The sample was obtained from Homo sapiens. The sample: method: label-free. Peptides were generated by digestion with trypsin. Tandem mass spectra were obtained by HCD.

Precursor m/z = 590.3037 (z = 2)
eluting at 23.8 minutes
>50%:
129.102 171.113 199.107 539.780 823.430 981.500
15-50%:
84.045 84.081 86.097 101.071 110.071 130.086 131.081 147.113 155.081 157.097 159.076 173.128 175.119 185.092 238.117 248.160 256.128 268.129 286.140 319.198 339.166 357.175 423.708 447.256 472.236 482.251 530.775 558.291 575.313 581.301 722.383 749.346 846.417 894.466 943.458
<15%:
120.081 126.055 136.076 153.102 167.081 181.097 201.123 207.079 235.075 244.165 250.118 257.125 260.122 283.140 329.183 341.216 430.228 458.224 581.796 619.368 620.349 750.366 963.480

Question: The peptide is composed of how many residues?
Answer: Number of residues: 11.

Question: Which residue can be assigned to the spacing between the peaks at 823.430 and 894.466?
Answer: The interval measures 71.036 and matches alanine (A), residue mass 71.037.

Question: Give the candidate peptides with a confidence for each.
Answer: TPSATFQQATK
Reliability: 0.99

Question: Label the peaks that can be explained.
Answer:
| m/z | ion |
|---|---|
| 147.113 | y(1) +K |
| 248.160 | y(2) +T |
| 319.198 | y(3) +A |
| 447.256 | y(4) +Q |
| 575.313 | y(5) +Q |
| 722.383 | y(6) +F |
| 823.430 | y(7) +T |
| 894.466 | y(8) +A |
| 981.500 | y(9) +S |
| 539.780 | y(10) 2+ +P |
| 199.107 | b(2) +TP |
| 286.140 | b(3) +S |
| 357.175 | b(4) +A |
| 458.224 | b(5) +T |
| 129.102 | y(1)-H2O |
| 130.086 | y(1)-NH3 |
| 430.228 | y(4)-NH3 |
| 558.291 | y(5)-NH3 |
| 963.480 | y(9)-H2O |
| 482.251 | y(9)-H2O 2+ |
| 530.775 | y(10)-H2O 2+ |
| 181.097 | b(2)-H2O |
| 268.129 | b(3)-H2O |
| 339.166 | b(4)-H2O |
| 171.113 | a(2) |
| 329.183 | a(4) |
| 581.301 | parent-H2O 2+ |
| 581.796 | parent-NH3 2+ |
| 131.081 | internal SA-CO |
| 157.097 | internal PS-CO |
| 159.076 | internal SA |
| 167.081 | internal PS-H2O |
| 185.092 | internal PS |
| 238.117 | internal PSA-H2O |
| 256.128 | internal PSA |
| 257.125 | internal QQ |
| 260.122 | internal SAT |
| 84.045 | imm. Q-NH3 |
| 84.081 | imm. K-NH3 |
| 101.071 | imm. Q |
| 120.081 | imm. F |

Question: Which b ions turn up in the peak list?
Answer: b2, b3, b4 and b5.

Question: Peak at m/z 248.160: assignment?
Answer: The peak at m/z 248.160 is assigned to y(2), which represents the last 2 residues (TK), charge 1+.